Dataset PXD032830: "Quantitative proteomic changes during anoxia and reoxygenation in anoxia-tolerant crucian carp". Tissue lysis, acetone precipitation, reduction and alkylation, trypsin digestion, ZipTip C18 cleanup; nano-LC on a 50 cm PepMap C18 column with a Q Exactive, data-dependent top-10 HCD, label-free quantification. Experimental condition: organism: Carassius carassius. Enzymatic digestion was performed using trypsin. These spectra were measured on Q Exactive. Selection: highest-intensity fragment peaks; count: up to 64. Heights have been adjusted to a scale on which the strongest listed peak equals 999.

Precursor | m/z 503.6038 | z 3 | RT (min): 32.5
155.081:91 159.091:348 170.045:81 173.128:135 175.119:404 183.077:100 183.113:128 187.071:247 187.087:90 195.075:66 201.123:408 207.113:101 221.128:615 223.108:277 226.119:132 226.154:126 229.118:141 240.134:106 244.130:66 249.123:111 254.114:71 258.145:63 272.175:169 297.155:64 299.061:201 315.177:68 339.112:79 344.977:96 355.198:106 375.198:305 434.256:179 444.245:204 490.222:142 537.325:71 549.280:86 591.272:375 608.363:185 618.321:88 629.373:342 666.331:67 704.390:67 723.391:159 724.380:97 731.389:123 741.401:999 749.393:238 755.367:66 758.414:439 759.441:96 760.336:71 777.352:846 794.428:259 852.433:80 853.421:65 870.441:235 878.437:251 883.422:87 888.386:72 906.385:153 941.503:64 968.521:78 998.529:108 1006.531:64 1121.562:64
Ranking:
1. LWNPKEPNNLQR (prob. 90%)
PTMs: none; Monoisotopic mass: 1507.7896 Da; Explained intensity: 23%; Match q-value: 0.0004; Observed mass: 1507.790 Da
Fragment annotation: 159.091: immonium W | 175.119: y1 | 272.175: a2 | 355.198: internal-PKE | 724.380: y6-NH3 | 741.401: y6 | 852.433: y7-H2O | 853.421: y7-NH3 | 870.441: y7 | 998.529: y8